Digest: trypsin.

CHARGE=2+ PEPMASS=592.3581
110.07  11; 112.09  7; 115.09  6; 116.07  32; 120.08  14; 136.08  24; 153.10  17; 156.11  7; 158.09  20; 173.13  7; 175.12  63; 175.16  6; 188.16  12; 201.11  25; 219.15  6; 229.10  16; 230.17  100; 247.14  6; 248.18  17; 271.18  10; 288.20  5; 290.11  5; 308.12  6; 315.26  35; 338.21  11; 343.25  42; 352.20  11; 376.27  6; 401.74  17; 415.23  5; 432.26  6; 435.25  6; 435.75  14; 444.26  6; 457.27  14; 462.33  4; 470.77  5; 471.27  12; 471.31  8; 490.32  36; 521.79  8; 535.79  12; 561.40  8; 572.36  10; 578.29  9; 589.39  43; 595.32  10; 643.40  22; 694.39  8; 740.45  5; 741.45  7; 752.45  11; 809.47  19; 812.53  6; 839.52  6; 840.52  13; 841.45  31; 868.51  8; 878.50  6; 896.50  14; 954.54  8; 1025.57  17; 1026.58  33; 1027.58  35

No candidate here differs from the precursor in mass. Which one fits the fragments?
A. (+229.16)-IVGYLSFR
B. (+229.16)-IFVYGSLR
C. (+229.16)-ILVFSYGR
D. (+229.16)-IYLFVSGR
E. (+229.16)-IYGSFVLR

B, that is, (+229.16)-IFVYGSLR. b and y ions that find a matching peak: 3 for A, 12 for B, 3 for C, 3 for D and 5 for E.

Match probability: 99%
Fragment assignments: [(230.17, "intact tag"), (175.12, "y1+"), (589.39, "b3+"), (343.25, "b1+"), (490.32, "b2+"), (315.26, "a1+"), (841.45, "y7+"), (136.08, "imm. Y"), (158.09, "y1-NH3+"), (809.47, "b5+"), (120.08, "imm. F"), (896.50, "b6+"), (752.45, "b4+"), (271.18, "y2-NH3+"), (595.32, "y5+"), (578.29, "y5-NH3+"), (561.40, "a3+"), (868.51, "a6+"), (694.39, "y6+"), (112.09, "imm. R-NH3"), (878.50, "b6-H2O+"), (219.15, "int(FV-CO)"), (432.26, "y4+"), (308.12, "int(YGS)"), (247.14, "int(FV)"), (415.23, "y4-NH3+"), (288.20, "y2+"), (290.11, "int(YGS-H2O)"), (462.33, "a2+")]